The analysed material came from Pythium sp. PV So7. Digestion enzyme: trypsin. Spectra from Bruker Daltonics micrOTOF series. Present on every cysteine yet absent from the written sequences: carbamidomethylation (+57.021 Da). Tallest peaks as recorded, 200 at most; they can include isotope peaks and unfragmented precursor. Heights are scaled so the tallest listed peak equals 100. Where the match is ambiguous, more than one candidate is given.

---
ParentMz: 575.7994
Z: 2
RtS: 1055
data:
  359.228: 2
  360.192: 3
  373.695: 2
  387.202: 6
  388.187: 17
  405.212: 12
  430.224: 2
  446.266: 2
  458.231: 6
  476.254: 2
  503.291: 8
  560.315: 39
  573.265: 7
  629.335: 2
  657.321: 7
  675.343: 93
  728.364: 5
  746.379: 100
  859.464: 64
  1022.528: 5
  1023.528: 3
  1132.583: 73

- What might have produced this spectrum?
  QYLAN[Deamidated]GGSLAR, probability 0.99

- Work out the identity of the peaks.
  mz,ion
446.27,y4
503.29,y5
560.32,y6
675.34,y7
746.38,y8
373.70,y8(2+)
859.46,y9
1022.53,y10
405.21,b3
476.25,b4
728.36,y8-H2O
387.20,b3-H2O
388.19,b3-NH3
573.27,b5-H2O
1023.53,y10 isotope

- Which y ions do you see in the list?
  y4, y5, y6, y7, y8, y9 and y10.

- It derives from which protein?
  glucan 1,4-alpha-glucosidase (P43SY_005952, A0AAD5Q595, Pythium insidiosum), residues 301 to 311.

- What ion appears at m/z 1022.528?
  The peak at m/z 1022.528 is y10: the last 10 residues (YLANGGSLAR), charge 1+.

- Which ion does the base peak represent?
  The ion observed at m/z 746.379 is y8. It represents the last 8 residues (ANGGSLAR), charge 1+.